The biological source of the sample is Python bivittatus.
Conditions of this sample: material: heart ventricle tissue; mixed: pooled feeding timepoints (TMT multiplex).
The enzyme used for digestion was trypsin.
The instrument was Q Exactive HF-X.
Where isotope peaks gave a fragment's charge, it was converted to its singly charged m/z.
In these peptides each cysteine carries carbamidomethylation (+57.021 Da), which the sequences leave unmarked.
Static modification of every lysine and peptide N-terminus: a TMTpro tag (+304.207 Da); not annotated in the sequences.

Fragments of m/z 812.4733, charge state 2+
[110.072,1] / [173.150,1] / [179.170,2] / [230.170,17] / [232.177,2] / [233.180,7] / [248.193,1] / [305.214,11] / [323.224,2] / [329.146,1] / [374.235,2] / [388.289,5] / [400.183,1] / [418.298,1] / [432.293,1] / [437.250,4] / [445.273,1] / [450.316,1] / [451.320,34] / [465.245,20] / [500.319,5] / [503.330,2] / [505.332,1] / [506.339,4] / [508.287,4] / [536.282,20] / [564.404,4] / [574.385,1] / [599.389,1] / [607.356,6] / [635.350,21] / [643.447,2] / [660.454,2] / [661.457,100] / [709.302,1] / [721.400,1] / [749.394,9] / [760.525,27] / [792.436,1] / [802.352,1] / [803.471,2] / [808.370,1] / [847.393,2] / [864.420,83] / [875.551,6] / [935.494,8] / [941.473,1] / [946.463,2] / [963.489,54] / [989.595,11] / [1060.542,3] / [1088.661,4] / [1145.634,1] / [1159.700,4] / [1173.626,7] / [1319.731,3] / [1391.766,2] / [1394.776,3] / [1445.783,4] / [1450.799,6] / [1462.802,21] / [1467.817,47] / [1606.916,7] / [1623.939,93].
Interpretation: CAVNDVPLK
Confidence: confident, 99%
Molecular formula: C59[13C]14H124N14[15N]4O20S; Theoretical neutral mass: 1622.9311 Da; Precursor mass error: +0.6 ppm; Matched intensity: 77%; From protein: Alpha-2-macroglobulin-like protein 1 (LOC103063139, A0A9F5J6T7); Position in protein: 375-383; Organism: Python bivittatus; Measured neutral mass: 1622.932 Da
Peak identities: intact tag 305.214; int VND 329.146; int AVND 400.183; a1 437.250; y1 451.320; b1 465.245; a2 508.287; b2 536.282; y2 564.404; a3 607.356; b3 635.350; y3-H2O 643.447; y3 661.457; a4 721.400; b4 749.394; y4 760.525; prec-H2O++ 803.471; b5-NH3 847.393; b5 864.420; y5 875.551; a6 935.494; b6-NH3 946.463; b6 963.489; y6 989.595; b7 1060.542; y7 1088.661; a8 1145.634; y8 1159.700; b8 1173.626; prec 1623.939